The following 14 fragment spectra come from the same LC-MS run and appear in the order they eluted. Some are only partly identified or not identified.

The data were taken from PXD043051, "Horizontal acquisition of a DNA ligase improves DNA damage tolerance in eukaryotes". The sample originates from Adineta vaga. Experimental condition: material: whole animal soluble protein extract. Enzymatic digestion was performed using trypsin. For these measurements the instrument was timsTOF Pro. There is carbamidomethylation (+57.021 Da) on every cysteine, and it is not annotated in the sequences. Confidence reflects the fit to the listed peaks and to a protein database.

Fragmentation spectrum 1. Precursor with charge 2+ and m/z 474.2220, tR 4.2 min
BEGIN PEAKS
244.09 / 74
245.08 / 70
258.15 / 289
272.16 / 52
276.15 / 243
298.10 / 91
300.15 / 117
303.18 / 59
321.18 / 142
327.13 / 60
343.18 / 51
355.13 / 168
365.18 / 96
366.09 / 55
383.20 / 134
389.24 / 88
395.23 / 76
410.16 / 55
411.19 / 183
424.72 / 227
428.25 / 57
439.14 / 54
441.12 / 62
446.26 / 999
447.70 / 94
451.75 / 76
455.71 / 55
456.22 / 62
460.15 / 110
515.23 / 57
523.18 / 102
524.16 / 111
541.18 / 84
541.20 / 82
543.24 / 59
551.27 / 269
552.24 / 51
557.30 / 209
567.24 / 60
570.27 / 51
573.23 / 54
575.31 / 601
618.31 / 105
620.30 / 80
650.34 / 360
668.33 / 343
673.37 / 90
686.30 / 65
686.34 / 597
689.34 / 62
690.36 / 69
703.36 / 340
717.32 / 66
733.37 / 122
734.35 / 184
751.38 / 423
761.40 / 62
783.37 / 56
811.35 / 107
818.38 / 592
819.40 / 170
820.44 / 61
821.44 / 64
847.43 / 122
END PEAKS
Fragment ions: y2 276.15, y3 389.24, y4 446.26, y5 575.31, y6 703.36, y7 818.38, b2 245.08, y2-H2O 258.15, y4-H2O 428.25, y5-H2O 557.30, y6-NH3 686.34, y6-H2O(2+) 343.18, b3-H2O 355.13, b5-H2O 541.18, internal DQ 244.09, internal EGI 300.15
Best candidate: EDQEGIEK
Confidence: 0.98
Also possible: -
Formula: C38H62N10O18
Error: +5.4 ppm
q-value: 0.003
Measured neutral mass: 946.429 Da
Order not fixed by the main ion series: E7-K8

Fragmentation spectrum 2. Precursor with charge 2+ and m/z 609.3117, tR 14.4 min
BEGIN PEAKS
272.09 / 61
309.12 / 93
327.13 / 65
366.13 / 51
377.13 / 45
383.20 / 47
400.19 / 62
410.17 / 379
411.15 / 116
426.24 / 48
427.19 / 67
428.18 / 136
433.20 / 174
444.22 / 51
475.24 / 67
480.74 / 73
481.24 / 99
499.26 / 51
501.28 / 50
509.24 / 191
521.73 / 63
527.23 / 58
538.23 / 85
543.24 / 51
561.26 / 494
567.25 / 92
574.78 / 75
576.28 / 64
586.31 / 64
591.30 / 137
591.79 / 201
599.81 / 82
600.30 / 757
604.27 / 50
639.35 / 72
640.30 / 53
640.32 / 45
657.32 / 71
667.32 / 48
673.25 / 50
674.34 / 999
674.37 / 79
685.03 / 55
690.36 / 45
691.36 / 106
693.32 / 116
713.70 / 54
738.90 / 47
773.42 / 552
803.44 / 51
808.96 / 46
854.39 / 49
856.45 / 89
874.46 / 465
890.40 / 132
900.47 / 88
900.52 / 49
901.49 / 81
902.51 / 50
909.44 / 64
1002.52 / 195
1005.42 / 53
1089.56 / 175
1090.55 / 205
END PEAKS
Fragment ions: y3 433.20, y4 561.26, y5 674.34, y6 773.42, y7 874.46, y8 1002.52, y9 1089.56, y4-H2O 543.24, y5-NH3 657.32, y7-H2O 856.45, b3-NH3 327.13, b4-H2O 427.19, b4-NH3 428.18, b6-H2O 639.35, b6-NH3 640.32, precursor-H2O(2+) 600.30
Best candidate: QSQTVLQEER
Confidence: 0.99
Also possible: -
Formula: C49H84N16O20
Error: +3.3 ppm
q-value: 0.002
Measured neutral mass: 1216.609 Da
Order not fixed by the main ion series: E8-R10

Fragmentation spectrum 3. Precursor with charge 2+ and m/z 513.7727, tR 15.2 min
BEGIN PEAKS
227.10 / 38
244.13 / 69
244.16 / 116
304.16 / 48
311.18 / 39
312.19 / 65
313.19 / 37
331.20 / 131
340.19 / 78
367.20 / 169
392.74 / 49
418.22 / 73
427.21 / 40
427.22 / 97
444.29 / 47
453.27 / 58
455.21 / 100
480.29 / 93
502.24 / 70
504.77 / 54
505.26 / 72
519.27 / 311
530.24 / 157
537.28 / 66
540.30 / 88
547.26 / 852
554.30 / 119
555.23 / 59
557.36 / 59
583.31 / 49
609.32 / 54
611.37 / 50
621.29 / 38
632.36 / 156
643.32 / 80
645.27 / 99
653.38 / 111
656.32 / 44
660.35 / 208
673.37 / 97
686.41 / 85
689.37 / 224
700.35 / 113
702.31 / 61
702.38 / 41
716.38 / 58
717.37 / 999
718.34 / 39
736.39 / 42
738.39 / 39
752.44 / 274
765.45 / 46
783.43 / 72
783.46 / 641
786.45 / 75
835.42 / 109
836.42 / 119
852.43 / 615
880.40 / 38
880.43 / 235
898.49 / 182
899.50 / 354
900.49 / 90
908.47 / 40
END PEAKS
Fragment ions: y3 367.20, y4 480.29, y5 609.32, b3 418.22, b4 547.26, b5 660.35, b7 880.43, y7-H2O 852.43, y7-NH3(2+) 427.21, b4-NH3 530.24, b5-NH3 643.32, a4 519.27, a5 632.36, precursor-H2O(2+) 504.77, precursor-NH3(2+) 505.26
Best candidate: RFNEIYGK
Confidence: 0.40
Also possible: RFNEIGYK 0.10
The order of two neighbouring residues is in doubt.
Measured neutral mass: 1025.531 Da
Probable co-eluting peptide: KDPEIISPK (2+, m/z 513.79): b2 244.13, y2 244.16, y3 331.20, y4 444.29, y5 557.36, b5 583.31, y6 686.41, b7 783.43, y7 783.46, y8 898.49

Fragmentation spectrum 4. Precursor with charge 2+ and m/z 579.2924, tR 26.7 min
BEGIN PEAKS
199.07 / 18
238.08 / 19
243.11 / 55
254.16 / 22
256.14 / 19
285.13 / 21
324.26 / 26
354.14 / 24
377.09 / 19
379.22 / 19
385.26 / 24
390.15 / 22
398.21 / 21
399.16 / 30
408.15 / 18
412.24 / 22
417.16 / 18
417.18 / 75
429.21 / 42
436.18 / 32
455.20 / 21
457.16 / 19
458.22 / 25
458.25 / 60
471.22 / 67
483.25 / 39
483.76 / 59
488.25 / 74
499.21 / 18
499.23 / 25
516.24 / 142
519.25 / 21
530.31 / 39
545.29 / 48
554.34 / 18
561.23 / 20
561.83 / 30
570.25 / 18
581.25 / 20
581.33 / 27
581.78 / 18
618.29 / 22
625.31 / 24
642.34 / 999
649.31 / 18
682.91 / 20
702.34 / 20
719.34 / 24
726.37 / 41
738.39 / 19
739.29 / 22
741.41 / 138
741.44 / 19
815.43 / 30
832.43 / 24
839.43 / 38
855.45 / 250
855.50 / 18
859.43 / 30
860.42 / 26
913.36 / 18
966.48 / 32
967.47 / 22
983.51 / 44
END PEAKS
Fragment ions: -
Best candidate: no confident match
Measured neutral mass: 1156.570 Da

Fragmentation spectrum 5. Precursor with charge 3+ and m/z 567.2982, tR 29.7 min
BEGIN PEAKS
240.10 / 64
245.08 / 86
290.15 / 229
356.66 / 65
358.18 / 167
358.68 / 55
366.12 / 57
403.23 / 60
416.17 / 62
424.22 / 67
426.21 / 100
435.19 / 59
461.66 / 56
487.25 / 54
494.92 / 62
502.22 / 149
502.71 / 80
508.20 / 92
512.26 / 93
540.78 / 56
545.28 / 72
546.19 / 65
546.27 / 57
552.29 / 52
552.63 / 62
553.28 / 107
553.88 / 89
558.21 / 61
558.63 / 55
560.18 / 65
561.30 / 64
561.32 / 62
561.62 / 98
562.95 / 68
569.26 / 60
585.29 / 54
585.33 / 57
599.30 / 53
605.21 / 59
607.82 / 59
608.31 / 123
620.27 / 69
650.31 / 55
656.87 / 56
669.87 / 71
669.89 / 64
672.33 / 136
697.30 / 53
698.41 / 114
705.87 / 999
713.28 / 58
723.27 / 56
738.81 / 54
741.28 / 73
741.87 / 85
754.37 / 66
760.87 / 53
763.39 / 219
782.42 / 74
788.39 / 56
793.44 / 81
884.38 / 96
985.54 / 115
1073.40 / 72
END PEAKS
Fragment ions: y2 290.15, y4 502.22, y6(2+) 358.18, y11(2+) 607.82, y12(2+) 672.33, b5 585.33, b6 698.41, b9 985.54, b13(2+) 705.87, b14(2+) 763.39, y8-NH3 884.38, y11-NH3(2+) 599.30, y13-NH3(2+) 741.87, b14-H2O(2+) 754.37, precursor-H2O(3+) 561.30, precursor-NH3(3+) 561.62, internal GRPD 426.21
Best candidate: SLREVLTGEGRPDDR
Confidence: 0.95
Also possible: -
Formula: C69H118N24O26
Error: +4.6 ppm
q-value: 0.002
Measured neutral mass: 1698.873 Da
Order not fixed by the main ion series: S1-R3, T7-E9, G10-R11, P12-D13

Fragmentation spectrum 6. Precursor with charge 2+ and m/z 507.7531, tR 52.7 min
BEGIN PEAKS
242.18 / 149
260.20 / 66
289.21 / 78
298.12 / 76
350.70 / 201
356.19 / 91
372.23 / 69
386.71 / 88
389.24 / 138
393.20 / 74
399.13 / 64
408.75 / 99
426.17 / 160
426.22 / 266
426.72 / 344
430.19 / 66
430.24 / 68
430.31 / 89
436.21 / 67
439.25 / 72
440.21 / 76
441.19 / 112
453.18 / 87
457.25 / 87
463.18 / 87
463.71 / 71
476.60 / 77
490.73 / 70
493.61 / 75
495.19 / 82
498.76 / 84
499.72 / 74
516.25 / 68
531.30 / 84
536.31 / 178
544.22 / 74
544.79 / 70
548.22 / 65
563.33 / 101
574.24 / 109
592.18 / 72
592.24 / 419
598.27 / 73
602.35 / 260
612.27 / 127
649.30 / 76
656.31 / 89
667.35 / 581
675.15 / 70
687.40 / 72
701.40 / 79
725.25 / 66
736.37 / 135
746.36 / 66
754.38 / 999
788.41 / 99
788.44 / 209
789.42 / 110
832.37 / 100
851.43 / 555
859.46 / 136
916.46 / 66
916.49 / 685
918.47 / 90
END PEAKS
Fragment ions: y2 260.20, y3 389.24, y4 536.31, y5 667.35, y6 754.38, y7 851.43, y7(2+) 426.22, y2-H2O 242.18, y6-H2O 736.37, internal SMFE 495.19, internal PSMFE 592.24
Best candidate: YPSMFELK
Confidence: 0.95
Also possible: -
Formula: C48H71N9O13S
Error: +2.4 ppm
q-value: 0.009
Measured neutral mass: 1013.492 Da
Order not fixed by the main ion series: L7-K8

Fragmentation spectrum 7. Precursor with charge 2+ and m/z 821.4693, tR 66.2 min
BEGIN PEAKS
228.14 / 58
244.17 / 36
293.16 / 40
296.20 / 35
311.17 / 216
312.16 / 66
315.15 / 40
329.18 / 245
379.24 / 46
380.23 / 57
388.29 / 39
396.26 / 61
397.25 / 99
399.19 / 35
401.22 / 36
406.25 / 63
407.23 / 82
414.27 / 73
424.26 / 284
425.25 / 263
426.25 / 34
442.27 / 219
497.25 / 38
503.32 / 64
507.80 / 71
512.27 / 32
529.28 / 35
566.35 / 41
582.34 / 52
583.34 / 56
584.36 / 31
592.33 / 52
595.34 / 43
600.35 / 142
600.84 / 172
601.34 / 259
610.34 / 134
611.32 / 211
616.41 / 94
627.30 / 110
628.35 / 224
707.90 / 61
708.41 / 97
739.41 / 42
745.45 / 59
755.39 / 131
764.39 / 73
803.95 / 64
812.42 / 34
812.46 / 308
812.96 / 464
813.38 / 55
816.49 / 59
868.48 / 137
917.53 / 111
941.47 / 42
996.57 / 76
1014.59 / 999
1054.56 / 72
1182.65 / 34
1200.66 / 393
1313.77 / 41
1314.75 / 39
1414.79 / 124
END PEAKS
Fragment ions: y3 388.29, y4 503.32, y5 616.41, y6 745.45, y7 816.49, y8 917.53, y9 1014.59, y9(2+) 507.80, y10 1200.66, y10(2+) 600.84, y11 1313.77, y12 1414.79, y12(2+) 707.90, b2 228.14, b3 329.18, b4 442.27, b5 628.35, y9-H2O 996.57, y10-H2O 1182.65, y10-NH3(2+) 592.33, b3-H2O 311.17, b3-NH3 312.16, b4-H2O 424.26, b5-H2O 610.34, b5-NH3 611.32, b13-H2O(2+) 739.41, a4 414.27, a5 600.35, precursor-H2O(2+) 812.46, precursor-NH3(2+) 812.96, internal PTAE 399.19, internal PTAELD 627.30, y12(2+)+i 708.41
Best candidate: QVTIWPTAELDKLK
Confidence: 0.99
Also possible: -
Formula: C76H124N18O22
Error: +6.3 ppm
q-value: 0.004
Measured neutral mass: 1640.924 Da
Order not fixed by the main ion series: Q1-V2, K12-K14

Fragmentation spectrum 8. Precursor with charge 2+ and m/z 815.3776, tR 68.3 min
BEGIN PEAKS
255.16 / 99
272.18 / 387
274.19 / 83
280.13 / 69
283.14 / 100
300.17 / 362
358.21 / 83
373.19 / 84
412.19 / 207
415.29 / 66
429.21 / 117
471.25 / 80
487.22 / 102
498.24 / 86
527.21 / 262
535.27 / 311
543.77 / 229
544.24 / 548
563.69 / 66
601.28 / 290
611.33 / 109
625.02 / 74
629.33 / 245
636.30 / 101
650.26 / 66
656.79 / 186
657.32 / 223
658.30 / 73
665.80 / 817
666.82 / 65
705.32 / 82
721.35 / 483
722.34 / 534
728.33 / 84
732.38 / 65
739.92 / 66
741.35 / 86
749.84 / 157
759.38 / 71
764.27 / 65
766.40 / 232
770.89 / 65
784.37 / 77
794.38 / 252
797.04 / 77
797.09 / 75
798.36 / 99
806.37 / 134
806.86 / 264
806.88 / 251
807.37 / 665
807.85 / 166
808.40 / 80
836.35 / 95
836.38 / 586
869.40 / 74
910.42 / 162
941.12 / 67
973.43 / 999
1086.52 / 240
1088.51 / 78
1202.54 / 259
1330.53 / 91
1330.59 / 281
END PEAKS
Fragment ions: -
Best candidate: unassigned
Measured neutral mass: 1628.741 Da

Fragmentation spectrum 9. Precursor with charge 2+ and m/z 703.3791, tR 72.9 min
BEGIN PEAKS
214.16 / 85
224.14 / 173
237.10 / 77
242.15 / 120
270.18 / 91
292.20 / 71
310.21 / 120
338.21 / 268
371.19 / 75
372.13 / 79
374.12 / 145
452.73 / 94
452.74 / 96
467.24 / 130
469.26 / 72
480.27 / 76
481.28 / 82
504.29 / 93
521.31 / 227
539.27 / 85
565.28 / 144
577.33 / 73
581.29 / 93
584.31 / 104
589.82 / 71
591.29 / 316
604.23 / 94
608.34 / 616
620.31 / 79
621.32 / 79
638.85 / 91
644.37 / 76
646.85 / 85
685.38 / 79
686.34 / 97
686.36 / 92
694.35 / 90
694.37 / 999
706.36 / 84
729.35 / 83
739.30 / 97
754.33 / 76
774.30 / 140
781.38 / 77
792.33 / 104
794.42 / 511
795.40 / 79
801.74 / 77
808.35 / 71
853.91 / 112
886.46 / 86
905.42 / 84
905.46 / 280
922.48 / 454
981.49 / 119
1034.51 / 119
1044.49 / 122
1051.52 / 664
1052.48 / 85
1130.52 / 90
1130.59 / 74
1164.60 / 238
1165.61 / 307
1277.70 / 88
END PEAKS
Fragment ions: y4 521.31, y5 608.34, y6 794.42, y7 922.48, y8 1051.52, y9 1164.60, y10 1277.70, b2 242.15, y4-NH3 504.29, y7-NH3 905.46, y7-H2O(2+) 452.73, y8-NH3 1034.51, b2-H2O 224.14, b3-NH3 338.21, b4-NH3 467.24, b6-NH3 781.38, b8-H2O 981.49, precursor-H2O(2+) 694.37, internal IEQ 371.19, y9+i 1165.61
Best candidate: QIIEQWSNFIK
Confidence: 0.65
Also possible: QLIEQWSNFIK 0.30
The sequence fits with Ile and with Leu.
Measured neutral mass: 1404.744 Da

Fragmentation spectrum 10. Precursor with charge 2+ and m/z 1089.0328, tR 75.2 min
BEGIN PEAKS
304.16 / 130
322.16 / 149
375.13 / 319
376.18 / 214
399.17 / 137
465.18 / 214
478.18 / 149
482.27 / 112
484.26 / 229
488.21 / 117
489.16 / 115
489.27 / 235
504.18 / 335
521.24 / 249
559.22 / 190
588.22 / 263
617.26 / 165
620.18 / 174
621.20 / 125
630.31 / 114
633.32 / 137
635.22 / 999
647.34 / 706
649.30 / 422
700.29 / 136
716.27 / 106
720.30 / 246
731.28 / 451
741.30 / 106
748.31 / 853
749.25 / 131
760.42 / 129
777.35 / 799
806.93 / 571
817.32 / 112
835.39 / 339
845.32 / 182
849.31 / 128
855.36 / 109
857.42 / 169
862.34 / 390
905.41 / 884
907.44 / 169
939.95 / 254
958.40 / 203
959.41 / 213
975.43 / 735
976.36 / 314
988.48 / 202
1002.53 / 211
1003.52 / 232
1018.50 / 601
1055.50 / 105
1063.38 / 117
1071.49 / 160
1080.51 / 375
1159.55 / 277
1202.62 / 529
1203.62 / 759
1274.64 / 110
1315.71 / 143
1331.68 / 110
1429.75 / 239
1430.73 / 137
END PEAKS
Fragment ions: -
Best candidate: not identified
Measured neutral mass: 2176.051 Da

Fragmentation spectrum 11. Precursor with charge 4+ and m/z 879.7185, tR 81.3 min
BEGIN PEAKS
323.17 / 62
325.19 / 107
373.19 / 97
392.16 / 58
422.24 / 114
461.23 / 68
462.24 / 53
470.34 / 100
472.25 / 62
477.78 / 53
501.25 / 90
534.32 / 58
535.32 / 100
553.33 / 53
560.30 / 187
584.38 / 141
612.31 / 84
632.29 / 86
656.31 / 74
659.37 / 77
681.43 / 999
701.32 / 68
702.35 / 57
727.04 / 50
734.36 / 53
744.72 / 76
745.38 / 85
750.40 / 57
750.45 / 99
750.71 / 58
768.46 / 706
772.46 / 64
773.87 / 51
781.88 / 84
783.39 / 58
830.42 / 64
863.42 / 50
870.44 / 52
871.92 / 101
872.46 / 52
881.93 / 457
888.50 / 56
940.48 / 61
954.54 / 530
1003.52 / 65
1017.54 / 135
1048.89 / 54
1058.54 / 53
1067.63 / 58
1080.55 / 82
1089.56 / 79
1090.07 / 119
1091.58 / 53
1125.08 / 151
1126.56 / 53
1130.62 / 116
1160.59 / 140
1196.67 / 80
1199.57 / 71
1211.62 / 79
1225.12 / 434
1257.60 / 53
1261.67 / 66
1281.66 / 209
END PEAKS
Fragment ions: -
Best candidate: no confident match
Measured neutral mass: 3514.845 Da

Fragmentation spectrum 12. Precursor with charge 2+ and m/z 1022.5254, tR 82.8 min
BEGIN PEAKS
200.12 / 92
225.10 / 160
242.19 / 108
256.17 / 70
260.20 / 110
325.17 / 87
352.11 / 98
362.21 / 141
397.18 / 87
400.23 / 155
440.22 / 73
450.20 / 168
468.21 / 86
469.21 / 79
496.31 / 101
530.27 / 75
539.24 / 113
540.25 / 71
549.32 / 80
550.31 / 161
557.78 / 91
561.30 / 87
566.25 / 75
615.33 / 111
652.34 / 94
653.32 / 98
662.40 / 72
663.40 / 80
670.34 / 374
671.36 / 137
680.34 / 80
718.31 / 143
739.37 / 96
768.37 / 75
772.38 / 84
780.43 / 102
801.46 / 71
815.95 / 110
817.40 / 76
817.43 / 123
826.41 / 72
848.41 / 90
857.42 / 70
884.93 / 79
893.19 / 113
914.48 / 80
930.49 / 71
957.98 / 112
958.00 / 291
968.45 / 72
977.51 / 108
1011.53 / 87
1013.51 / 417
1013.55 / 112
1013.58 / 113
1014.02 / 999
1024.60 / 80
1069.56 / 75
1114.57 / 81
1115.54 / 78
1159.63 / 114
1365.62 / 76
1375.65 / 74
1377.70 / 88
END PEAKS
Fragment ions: -
Best candidate: none found
Measured neutral mass: 2043.036 Da

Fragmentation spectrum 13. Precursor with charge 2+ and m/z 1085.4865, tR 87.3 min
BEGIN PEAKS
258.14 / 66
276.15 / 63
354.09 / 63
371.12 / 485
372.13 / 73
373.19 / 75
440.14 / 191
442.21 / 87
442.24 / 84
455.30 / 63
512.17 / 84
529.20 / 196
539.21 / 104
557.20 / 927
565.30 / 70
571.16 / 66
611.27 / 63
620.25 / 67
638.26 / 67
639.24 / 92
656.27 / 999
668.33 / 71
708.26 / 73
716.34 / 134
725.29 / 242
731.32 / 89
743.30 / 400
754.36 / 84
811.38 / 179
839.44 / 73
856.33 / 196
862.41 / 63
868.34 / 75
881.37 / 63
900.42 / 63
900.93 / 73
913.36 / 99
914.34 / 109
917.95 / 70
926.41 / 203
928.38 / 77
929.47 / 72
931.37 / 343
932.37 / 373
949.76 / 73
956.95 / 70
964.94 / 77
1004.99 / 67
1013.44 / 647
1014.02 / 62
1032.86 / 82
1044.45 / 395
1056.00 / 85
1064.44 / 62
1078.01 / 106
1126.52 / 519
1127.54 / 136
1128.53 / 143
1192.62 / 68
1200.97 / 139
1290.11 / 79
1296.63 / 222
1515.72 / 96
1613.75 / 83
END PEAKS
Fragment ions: -
Best candidate: unknown
Measured neutral mass: 2168.958 Da

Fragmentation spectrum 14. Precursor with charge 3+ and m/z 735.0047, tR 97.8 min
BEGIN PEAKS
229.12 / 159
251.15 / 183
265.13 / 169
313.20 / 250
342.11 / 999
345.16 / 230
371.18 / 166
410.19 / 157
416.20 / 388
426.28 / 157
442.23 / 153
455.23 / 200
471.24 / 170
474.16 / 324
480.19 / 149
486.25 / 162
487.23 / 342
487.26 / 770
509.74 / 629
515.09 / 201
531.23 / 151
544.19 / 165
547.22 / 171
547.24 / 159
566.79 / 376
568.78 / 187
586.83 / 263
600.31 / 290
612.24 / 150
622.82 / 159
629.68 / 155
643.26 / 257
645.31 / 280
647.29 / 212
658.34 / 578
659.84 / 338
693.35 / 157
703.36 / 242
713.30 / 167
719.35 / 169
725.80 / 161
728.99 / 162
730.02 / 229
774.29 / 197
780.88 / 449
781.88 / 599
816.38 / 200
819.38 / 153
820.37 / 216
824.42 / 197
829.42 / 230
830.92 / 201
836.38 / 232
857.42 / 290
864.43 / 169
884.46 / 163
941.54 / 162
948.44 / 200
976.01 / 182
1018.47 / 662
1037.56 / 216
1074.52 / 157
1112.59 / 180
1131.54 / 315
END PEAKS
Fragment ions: -
Best candidate: unassigned
Measured neutral mass: 2201.992 Da